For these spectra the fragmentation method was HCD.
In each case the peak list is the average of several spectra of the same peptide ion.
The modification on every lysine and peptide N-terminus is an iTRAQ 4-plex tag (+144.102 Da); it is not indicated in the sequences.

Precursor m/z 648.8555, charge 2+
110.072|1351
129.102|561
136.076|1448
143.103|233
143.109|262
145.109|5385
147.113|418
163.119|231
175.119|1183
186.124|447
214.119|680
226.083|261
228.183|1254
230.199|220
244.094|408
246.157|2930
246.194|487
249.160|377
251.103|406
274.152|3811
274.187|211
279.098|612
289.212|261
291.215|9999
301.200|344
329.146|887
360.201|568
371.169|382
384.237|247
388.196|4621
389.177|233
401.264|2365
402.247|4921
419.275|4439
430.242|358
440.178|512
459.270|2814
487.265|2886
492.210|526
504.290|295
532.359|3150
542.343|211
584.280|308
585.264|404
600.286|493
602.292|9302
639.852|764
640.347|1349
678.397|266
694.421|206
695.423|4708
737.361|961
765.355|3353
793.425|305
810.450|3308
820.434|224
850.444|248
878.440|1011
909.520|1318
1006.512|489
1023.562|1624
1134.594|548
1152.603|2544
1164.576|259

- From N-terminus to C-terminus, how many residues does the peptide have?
  Residue count: 8.

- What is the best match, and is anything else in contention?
  ENVDYIQK
Conf.: confident

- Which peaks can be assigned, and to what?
  y1 291.215
b4 602.292
cleaved tag 145.109
y2-NH3 402.247
y4 695.423
b2 388.196
y2 419.275
b1 274.152
b5 765.355
y5 810.450
y3 532.359
a1 246.157
b3 487.265
a3 459.270
y2-H2O 401.264
y7 1023.562
Imm-Y 136.076
p-NH3++ 640.347
y6 909.520
b6 878.440
a5 737.361
int NVD 329.146
p-H2O++ 639.852
int NV 214.119
int DY 279.098
a2 360.201
int NVDY 492.210
int NV-CO 186.124
int DY-CO 251.103
b4-NH3 585.264
b2-NH3 371.169
b4-H2O 584.280
y5-NH3 793.425
y4-NH3 678.397
a6 850.444
y1-NH3 274.187

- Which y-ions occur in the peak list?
  y1, y2, y3, y4, y5, y6 and y7.

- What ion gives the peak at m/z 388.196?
  m/z 388.196: b2, the first 2 residues (EN), charge 1+.

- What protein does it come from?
  Merozoite surface protein 9 (MSP9, Q8I5D2), residues 167 to 174.

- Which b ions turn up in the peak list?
  b1, b2, b3, b4, b5 and b6.